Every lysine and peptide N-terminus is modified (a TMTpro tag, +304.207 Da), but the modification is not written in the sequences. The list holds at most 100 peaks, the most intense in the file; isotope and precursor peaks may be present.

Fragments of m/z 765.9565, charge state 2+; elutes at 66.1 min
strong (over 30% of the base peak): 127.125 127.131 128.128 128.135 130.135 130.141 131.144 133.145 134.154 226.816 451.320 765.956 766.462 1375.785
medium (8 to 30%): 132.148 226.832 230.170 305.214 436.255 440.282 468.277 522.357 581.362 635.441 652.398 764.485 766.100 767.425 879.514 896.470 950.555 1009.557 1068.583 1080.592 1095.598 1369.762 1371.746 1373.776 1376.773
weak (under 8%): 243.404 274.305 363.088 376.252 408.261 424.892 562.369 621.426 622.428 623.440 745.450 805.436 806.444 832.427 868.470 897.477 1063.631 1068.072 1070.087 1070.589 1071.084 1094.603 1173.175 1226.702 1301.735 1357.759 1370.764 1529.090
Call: YLADEIAK
Certainty: very strong
Not ruled out: nothing close
Mods: only the fixed ones; Formula: C58[13C]14H117N11[15N]4O20; Calculated mass: 1529.8950 Da; Intensity explained: 68%; Backbone bonds with an ion: 6 of 7; Neutral mass: 1529.898 Da; Cleavage: one end was not made by the enzyme; Order not fixed by the main ion series: D4-E5
Peak labels: 451.320 y1; 522.357 y2; 635.441 y3; 879.514 y5; 950.555 y6; 1063.631 y7; 468.277 b1; 581.362 b2; 652.398 b3; 896.470 b5; 1009.557 b6; 1080.592 b7; 440.282 a1; 868.470 a5; 765.956 p^2; 305.214 tag ion; 127.125 reporter ion; 127.131 reporter ion; 128.128 reporter ion; 128.135 reporter ion; 130.135 reporter ion; 130.141 reporter ion; 131.144 reporter ion; 132.148 reporter ion; 133.145 reporter ion; 134.154 reporter ion; 766.462 p^2 isotope; 897.477 b5 isotope

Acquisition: Digest: trypsin. Measurements were performed with Orbitrap Fusion Lumos as the instrument.